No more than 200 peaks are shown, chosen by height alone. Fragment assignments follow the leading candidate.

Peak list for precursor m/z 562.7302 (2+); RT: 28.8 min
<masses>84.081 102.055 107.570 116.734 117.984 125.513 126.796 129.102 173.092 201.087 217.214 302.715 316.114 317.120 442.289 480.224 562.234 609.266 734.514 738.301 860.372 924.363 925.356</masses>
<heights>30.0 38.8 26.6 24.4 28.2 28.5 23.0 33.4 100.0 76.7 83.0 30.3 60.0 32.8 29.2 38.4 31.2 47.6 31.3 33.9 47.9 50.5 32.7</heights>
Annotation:
- 102.055: imm E
- 173.092: a2
- 201.087: b2
- 316.114: b3
- 480.224: y4
- 609.266: y5
- 738.301: y6
- 860.372: y8-CH4SO
Top hit: AEDAEEAM(+15.99)SR 99%
Calculated mass: 1123.4452 Da | Share of listed intensity explained: 46% | Order not fixed by the main ion series: A1-E2, A7-R10

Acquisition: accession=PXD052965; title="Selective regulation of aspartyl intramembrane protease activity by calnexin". The specimen is from Mus musculus. Recorded for this sample: material: testis; treatment: immunoprecipitation with anti-SPPL2c beads; extract: 0.5% DDM lysate, on-bead tryptic digest. Digestion enzyme: trypsin. MS/MS acquired on Q Exactive HF.